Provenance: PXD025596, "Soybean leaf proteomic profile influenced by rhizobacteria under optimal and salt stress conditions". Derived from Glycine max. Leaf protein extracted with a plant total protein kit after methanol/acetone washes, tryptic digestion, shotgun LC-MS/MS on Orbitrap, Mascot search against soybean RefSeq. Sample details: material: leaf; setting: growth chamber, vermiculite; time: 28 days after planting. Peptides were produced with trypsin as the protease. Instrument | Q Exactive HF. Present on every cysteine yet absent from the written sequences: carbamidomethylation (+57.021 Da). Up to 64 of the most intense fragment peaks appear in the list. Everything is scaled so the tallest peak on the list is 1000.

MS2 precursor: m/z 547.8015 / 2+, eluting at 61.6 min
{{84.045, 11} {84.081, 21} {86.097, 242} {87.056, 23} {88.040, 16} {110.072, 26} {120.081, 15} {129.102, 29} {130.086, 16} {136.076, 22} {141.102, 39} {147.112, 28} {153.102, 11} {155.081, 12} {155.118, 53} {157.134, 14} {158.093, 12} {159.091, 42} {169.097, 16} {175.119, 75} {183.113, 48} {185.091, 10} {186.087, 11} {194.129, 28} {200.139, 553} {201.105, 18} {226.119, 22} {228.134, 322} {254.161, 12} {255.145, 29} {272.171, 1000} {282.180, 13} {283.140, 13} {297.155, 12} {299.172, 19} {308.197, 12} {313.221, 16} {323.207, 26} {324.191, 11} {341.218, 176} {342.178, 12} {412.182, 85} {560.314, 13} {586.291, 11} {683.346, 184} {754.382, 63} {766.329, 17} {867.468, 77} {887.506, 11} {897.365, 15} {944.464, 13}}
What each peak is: immonium L/I (86.097) | a1 (87.056) | immonium D (88.040) | AP-CO internal (141.102) | PG internal (155.081) | y1-NH3 (158.093) | AP internal (169.097) | y1 (175.119) | a2 (200.139) | APG internal (226.119) | b2 (228.134) | y2-H2O (254.161) | y2-NH3 (255.145) | y2 (272.171) | LAP internal (282.180) | APGA internal (297.155) | a3 (313.221) | b3-H2O (323.207) | b3-NH3 (324.191) | b3 (341.218) | y7++ (342.178) | PGAAD internal (412.182) | y6 (586.291) | y7 (683.346) | y8 (754.382) | y9 (867.468)
Interpretation: NILAPGAADPR (0.99)
Formula: C47H79N15O15
Calculated mass: 1093.5880 Da
Precursor mass error: +0.4 ppm
Cleavages seen: 6 of 10
From protein: Pectin acetylesterase (LOC100781246, I1MMH5)
Residues: 291-301
Residues whose order the peaks leave open: N1-I2, G6-D9